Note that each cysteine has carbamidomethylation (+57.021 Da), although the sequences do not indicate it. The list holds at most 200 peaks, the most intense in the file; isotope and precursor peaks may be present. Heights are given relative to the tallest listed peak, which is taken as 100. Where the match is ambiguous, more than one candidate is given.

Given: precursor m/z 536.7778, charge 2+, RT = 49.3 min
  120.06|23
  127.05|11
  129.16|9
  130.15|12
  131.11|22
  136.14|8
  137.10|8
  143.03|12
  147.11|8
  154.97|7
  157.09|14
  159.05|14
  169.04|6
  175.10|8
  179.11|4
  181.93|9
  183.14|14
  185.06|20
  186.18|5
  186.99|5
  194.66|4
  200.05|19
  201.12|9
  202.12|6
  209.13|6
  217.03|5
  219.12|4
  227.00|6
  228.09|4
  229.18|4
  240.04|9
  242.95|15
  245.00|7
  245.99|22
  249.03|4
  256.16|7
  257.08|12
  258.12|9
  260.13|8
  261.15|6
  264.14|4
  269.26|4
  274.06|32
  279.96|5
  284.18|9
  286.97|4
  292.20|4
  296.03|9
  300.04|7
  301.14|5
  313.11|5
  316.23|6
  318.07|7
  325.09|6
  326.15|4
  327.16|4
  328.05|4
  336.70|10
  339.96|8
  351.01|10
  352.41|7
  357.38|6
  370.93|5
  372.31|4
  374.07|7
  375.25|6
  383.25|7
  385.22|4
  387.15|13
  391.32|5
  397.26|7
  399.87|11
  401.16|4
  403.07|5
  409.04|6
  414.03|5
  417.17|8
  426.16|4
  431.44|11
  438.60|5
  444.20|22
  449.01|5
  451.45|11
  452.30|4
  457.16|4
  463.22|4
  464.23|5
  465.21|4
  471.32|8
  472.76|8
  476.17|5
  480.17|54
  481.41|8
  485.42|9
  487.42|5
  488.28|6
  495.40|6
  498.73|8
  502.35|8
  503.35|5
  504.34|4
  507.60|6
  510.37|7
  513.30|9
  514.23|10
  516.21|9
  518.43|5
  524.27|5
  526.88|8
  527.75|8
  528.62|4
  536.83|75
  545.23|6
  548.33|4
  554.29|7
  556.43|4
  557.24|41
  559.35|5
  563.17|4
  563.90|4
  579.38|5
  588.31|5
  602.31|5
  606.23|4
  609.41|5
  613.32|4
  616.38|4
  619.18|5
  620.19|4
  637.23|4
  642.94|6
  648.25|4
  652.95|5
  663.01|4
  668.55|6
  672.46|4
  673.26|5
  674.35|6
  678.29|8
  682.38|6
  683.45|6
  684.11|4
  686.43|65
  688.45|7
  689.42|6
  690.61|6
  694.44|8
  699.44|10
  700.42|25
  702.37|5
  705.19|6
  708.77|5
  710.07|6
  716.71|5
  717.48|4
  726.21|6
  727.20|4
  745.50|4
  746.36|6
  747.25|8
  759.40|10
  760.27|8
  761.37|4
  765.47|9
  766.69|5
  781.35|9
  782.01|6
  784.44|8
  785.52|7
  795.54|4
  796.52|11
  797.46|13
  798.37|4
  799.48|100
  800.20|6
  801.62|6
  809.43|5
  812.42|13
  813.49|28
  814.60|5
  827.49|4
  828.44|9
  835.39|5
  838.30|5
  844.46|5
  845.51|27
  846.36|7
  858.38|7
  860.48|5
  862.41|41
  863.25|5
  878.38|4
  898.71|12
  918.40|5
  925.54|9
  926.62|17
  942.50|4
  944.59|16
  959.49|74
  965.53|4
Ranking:
#1 ICLEIMQR(+10.01): 99%
Calculated monoisotopic mass: 1071.5444 Da
Mass error: -3.2 ppm
Matched intensity: 23%
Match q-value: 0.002
Source protein: Vigilin (HDLBP, Q00341)
Organism: Homo sapiens
Precursor neutral mass: 1071.541 Da
Order taken from the database: none
Peak labels:
799.48 y6
959.49 y7
686.43 y5
480.17 y7++
557.24 y4
274.06 b2
444.20 y3
185.06 y1
387.15 b3
516.21 b4
313.11 y2

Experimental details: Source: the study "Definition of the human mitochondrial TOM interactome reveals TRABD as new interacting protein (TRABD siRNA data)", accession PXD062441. Derived from Homo sapiens. Recorded for this sample: strain: HEK293 Flp-In T-REx; material: whole cell lysate; medium: SILAC DMEM high glucose with 10% dialyzed FBS; time: 72 h after siRNA transfection; silac mix: TRABD siRNA versus non-targeting siRNA. Protease for the digest: trypsin. For these measurements the instrument was Orbitrap Ascend and fragmentation was done by HCD. The fragment scans are low resolution (about ±0.5 m/z).